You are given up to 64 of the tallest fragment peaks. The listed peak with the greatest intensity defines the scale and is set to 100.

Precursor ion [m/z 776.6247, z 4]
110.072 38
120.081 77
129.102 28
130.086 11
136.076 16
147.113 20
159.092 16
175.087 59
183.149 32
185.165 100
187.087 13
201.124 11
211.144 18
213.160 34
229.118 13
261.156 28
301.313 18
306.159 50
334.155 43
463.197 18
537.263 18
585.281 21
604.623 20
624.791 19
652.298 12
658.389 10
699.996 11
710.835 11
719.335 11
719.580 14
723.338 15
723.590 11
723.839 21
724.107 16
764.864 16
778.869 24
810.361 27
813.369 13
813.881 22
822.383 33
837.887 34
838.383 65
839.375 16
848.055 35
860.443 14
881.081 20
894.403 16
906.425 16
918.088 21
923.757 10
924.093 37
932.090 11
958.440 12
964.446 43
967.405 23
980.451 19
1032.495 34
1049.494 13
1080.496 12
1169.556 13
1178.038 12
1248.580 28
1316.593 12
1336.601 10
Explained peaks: 110.072 H immonium; 120.081 F immonium; 129.102 y1-H2O; 130.086 y1-NH3; 136.076 Y immonium; 147.113 y1; 185.165 a2; 187.087 y3-NH3(2+); 213.160 b2; 261.156 y2; 537.263 y4; 624.791 y11(2+); 652.298 y5; 723.338 y6; 723.590 y24(4+); 723.839 y24(4+) iso1; 810.361 y14(2+); 894.403 y22(3+); 932.090 y23(3+); 964.446 y24(3+); 967.405 y8; 1080.496 y9; 1248.580 y11
Proposed peptides:
  VLPLEEAYRFHEFHSPALEDADFENK: 90%
PTMs: none | Monoisotopic mass: 3102.4723 Da | Mass error: -0.8 ppm | Explained intensity: 41% | Cleavages seen: 12 of 25 | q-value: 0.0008 | From protein: EH domain-containing protein 4 (Ehd4, Q9EQP2) | Residues: 36-61 | Protein's organism: Mus musculus | Precursor neutral mass: 3102.470 Da

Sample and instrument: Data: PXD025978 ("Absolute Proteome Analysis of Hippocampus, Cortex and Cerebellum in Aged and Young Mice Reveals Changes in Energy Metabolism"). The sample is from Mus musculus. Experimental condition: strain: C57BL/10J; extract: SDS lysate, MED FASP LysC and trypsin digest. The proteins were cleaved with trypsin. Note that the data were acquired on Q Exactive HF with HCD fragmentation.